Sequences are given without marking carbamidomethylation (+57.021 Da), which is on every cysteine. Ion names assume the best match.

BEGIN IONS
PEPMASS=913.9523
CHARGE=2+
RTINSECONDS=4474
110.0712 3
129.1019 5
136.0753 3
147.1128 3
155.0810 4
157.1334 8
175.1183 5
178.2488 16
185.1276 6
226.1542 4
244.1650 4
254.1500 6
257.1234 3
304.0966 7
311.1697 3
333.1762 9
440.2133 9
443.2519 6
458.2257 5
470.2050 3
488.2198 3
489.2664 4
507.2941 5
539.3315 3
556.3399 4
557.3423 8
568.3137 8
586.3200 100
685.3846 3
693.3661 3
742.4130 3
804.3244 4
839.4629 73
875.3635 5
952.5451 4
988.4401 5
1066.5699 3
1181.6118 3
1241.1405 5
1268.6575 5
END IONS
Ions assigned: 129.10 -> y1-H2O; 147.11 -> y1; 155.08 -> int. PG; 157.13 -> a2; 185.13 -> b2; 254.15 -> int. PGV; 304.10 -> int. MGD; 311.17 -> int. GVPG; 333.18 -> y3; 440.21 -> int. DNIP; 470.21 -> b5-H2O; 488.22 -> b5; 489.27 -> y5; 507.29 -> int. PGVPGV; 568.31 -> y6-H2O; 586.32 -> y6; 685.38 -> y7; 742.41 -> y8; 839.46 -> y9; 875.36 -> b9; 952.55 -> y10; 988.44 -> b10; 1066.57 -> y11; 1181.61 -> y12; 1268.66 -> y13
Shortlist:
* ALMGDASDNIPGVPGVGEK (confident)
Mods: none | Chemical formula: C77H127N21O28S | Calculated mass: 1825.8880 Da | Intensity explained: 79% | Bonds covered: 13 of 18 | Observed mass: 1825.890 Da

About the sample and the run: Species: Moorella thermoacetica ATCC 39073. Proteomics of the Moorella thermoacetica-CdS photosynthetic biohybrid system, aiming to clarify electron transport, CO2 fixation and energy production. Conditions of this sample: strain: ATCC 39073. Peptides were produced with trypsin as the protease. Spectra were recorded on Orbitrap Fusion Lumos using HCD fragmentation.